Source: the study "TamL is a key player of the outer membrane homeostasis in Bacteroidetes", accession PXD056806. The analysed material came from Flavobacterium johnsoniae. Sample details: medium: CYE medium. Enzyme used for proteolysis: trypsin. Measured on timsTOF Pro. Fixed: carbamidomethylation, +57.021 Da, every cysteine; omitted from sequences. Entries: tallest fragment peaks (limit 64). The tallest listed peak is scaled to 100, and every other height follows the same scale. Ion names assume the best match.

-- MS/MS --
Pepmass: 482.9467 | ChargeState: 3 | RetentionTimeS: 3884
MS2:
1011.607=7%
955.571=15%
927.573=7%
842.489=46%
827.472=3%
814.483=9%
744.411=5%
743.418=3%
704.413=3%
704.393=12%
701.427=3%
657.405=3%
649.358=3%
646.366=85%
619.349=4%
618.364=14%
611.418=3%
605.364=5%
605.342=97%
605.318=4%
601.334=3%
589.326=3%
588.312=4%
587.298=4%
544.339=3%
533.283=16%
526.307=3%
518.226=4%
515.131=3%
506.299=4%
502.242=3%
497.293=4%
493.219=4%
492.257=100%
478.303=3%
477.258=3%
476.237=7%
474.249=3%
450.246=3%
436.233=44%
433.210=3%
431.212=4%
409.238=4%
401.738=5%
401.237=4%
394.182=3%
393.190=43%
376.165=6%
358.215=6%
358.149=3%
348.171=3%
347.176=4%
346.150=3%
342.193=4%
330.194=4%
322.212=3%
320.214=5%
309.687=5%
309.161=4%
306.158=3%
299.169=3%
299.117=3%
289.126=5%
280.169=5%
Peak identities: b3 at 299.169 | y2 at 306.158 | y3-NH3 at 376.165 | y3 at 393.190 | y7++ at 401.237 | y7++ 13C at 401.738 | b4 at 436.233 | y4-H2O at 474.249 | y4 at 492.257 | y9-H2O++ at 497.293 | y9++ at 506.299 | b5 at 533.283 | y5-NH3 at 588.312 | y5 at 605.342 | b6 at 646.366 | y6 at 704.413 | b7 at 743.418 | b8 at 842.489 | a9 at 927.573 | b9 at 955.571 | y9 at 1011.607
First choice: ANIHPLPVLVSMR
Certainty: very high
Chemical formula: C65H111N19O16S
Calculated mass: 1445.8177 Da
Precursor mass error: +0.4 ppm
Cleavages seen: 9 of 12
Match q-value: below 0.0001
Order not shown by the fragments: A1-I3, M12-R13